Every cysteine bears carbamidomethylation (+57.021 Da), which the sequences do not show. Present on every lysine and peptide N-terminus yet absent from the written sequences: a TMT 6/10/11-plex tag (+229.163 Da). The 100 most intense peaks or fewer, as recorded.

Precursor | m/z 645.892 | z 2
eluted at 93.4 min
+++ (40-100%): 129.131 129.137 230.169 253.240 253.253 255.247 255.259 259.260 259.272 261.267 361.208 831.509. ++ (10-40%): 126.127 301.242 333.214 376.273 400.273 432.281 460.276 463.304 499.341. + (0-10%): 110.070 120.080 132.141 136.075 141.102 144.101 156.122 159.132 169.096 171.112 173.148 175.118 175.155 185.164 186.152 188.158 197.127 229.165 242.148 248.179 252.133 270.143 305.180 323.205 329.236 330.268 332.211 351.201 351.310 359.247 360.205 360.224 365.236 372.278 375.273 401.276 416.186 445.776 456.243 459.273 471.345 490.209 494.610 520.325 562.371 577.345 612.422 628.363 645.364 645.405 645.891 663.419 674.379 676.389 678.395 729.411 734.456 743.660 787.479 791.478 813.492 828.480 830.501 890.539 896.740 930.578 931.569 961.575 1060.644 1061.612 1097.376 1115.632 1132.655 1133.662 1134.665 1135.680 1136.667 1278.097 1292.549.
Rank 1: MVPATVSK - firm
PTMs: only the fixed ones
Calculated monoisotopic mass: 1289.7783 Da
Matched intensity: 45%
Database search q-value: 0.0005
Source protein: Aminomethyltransferase (MGAL_10B086367, A0A8B6FVJ7)
Location: 385-392
Observed mass: 1289.769 Da
Stretches of unproven order: none
Annotation:
- 126.13: reporter ion
- 129.13: reporter ion
- 129.14: reporter ion
- 230.17: tag ion
- 252.13: PAT-H2O internal
- 270.14: PAT internal
- 323.21: y4-H2O++
- 332.21: y4++
- 333.21: a1
- 359.25: y1-NH3
- 361.21: b1
- 376.27: y1
- 432.28: a2
- 456.24: PATVS internal
- 460.28: b2
- 463.30: y2
- 562.37: y3
- 628.36: b4
- 645.41: y4-H2O
- 645.89: precursor++
- 663.42: y4
- 729.41: b5
- 734.46: y5
- 813.49: y6-H2O
- 828.48: b6
- 831.51: y6
- 930.58: y7

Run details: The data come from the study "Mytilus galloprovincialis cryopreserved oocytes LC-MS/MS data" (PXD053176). The sample is from Mytilus galloprovincialis. Sample conditions: material: oocytes; multiplexed conditions: seawater control, DMSO 1.5 M, ethylene glycol 1.5 M, each cryoprotectant with flash freezing or monitored slow freezing; fraction: 7. Protein cleavage by trypsin. The measurements were made on LTQ Orbitrap Elite.